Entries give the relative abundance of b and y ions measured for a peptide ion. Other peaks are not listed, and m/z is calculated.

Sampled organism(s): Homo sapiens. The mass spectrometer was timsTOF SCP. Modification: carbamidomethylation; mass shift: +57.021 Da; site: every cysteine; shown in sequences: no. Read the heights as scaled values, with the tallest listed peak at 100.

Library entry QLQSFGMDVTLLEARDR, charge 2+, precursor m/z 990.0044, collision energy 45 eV
370.208 (Intensität 100.0) "b3"
457.241 (Intensität 100.0) "b4"
517.284 (Intensität 60.0) "y4"
646.327 (Intensität 74.6) "y5"
661.330 (Intensität 41.8) "b6"
872.495 (Intensität 74.6) "y7"
907.398 (Intensität 61.8) "b8"

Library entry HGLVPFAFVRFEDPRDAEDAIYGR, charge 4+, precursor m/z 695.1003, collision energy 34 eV
290.166 (Intensität 10.3) "y5(2+)"
308.172 (Intensität 20.8) "b3"
395.204 (Intensität 11.1) "y3"
407.240 (Intensität 27.9) "b4"
412.201 (Intensität 14.3) "y7(2+)"
435.237 (Intensität 20.6) "b8(2+)"
504.293 (Intensität 15.1) "b5"
505.233 (Intensität 16.3) "y9(2+)"
508.288 (Intensität 9.3) "y4"
579.325 (Intensität 13.8) "y5"
583.283 (Intensität 12.3) "y10(2+)"
631.810 (Intensität 100.0) "y11(2+)"
636.356 (Intensität 15.1) "b11(2+)"
651.361 (Intensität 13.6) "b6"
694.352 (Intensität 22.6) "y6"
700.877 (Intensität 13.6) "b12(2+)"
722.398 (Intensität 10.3) "b7"
758.391 (Intensität 34.7) "b13(2+)"
823.394 (Intensität 17.3) "y7"
827.379 (Intensität 14.3) "y14(2+)"
869.467 (Intensität 6.8) "b8"
884.968 (Intensität 10.1) "b15(2+)"
894.432 (Intensität 11.8) "y8"
905.429 (Intensität 9.0) "y15(2+)"
1009.458 (Intensität 15.3) "y9"

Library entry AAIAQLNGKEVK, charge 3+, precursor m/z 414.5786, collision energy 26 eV
246.181 (Intensität 64.1) "y2"
458.267 (Intensität 23.6) "y8(2+)"
560.340 (Intensität 22.5) "y5"
674.383 (Intensität 100.0) "y6"
682.388 (Intensität 60.7) "b7"
787.467 (Intensität 41.6) "y7"

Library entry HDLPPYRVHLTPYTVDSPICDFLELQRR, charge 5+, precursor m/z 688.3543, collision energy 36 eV
253.093 (Intensität 55.2) "b2"
280.645 (Intensität 63.6) "b5(2+)"
331.220 (Intensität 39.9) "y2"
351.206 (Intensität 60.2) "y5(2+)"
362.177 (Intensität 66.5) "b6(2+)"
366.177 (Intensität 100.0) "b3"
407.748 (Intensität 49.0) "y6(2+)"
440.227 (Intensität 53.9) "b7(2+)"
463.230 (Intensität 31.5) "b4"
481.283 (Intensität 62.3) "y7(2+)"
489.761 (Intensität 28.0) "b8(2+)"
538.796 (Intensität 67.1) "y8(2+)"
558.291 (Intensität 73.4) "b9(2+)"
572.363 (Intensität 36.4) "y4"
614.833 (Intensität 56.6) "b10(2+)"
618.811 (Intensität 37.8) "y9(2+)"
665.357 (Intensität 53.9) "b11(2+)"
675.353 (Intensität 62.3) "y10(2+)"
713.883 (Intensität 14.7) "b12(2+)"
723.880 (Intensität 71.3) "y11(2+)"
767.396 (Intensität 82.5) "y12(2+)"
795.415 (Intensität 28.0) "b13(2+)"
824.909 (Intensität 66.5) "y13(2+)"
874.443 (Intensität 38.5) "y14(2+)"
879.447 (Intensität 16.8) "b7"
924.967 (Intensität 39.9) "y15(2+)"
961.558 (Intensität 25.9) "y7"
978.516 (Intensität 13.3) "b8"
1006.499 (Intensität 18.2) "y16(2+)"
1115.574 (Intensität 37.1) "b9"
1426.759 (Intensität 6.3) "b12"

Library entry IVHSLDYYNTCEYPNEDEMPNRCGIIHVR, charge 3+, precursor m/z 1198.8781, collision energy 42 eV
274.187 (Intensität 60.0) "y2"
350.219 (Intensität 53.7) "b3"
437.251 (Intensität 74.8) "b4"
550.335 (Intensität 35.8) "b5"
637.414 (Intensität 41.1) "y5"
665.362 (Intensität 50.5) "b6"
694.436 (Intensität 23.2) "y6"
741.377 (Intensität 100.0) "y12(2+)"
968.959 (Intensität 55.8) "y16(2+)"
991.488 (Intensität 21.1) "b8"

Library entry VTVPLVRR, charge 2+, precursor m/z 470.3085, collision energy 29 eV
331.220 (Intensität 49.3) "y2"
397.245 (Intensität 33.8) "b4"
430.288 (Intensität 49.3) "y3"
510.329 (Intensität 39.0) "b5"
543.373 (Intensität 26.6) "y4"
640.425 (Intensität 100.0) "y5"
739.494 (Intensität 24.0) "y6"
765.498 (Intensität 28.6) "b7"
840.541 (Intensität 23.4) "y7"